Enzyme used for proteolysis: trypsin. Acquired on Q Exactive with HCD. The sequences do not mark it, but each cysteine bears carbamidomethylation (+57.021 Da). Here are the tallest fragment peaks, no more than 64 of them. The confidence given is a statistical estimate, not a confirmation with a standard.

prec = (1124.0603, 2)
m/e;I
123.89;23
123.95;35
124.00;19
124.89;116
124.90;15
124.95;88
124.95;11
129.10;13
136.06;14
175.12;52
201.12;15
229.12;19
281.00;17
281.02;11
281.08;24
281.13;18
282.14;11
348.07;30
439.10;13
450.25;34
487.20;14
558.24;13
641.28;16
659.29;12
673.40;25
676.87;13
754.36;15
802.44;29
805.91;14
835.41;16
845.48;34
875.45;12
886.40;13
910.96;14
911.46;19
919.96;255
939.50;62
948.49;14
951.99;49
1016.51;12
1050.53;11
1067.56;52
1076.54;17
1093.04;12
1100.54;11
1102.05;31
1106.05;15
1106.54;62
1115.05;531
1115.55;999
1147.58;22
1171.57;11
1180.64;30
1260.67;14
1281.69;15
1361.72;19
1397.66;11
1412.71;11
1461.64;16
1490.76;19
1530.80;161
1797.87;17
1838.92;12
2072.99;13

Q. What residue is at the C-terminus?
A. That is arginine (R).

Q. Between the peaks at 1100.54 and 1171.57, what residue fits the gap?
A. A gap of 71.03 fits alanine (A), residue mass 71.04.

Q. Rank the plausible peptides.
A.
- QSEQQRETLAQLQQEFQR | secure

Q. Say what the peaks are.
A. 1115.55: precursor-NH3^2+, 1115.05: precursor-H2O^2+, 175.12: y1, 951.99: y15^2+, 450.25: y3, 1147.58: y9, 1361.72: y11, 1490.76: y12, 1076.54: y8, 1797.87: b15, 835.41: y6, 1260.67: y10, 948.49: y7, 2072.99: b17, 886.40: b7, 1016.51: y16^2+, 1412.71: b12, 1100.54: b9, 1171.57: b10

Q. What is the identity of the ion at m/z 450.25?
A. It is y3 at m/z 450.25: the last 3 residues (FQR), charge 1+.

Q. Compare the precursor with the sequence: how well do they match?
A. The theoretical value, m/z 1124.0593, yields a relative error of +0.9 ppm.

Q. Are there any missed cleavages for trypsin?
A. Yes; the enzyme missed 1, after R6.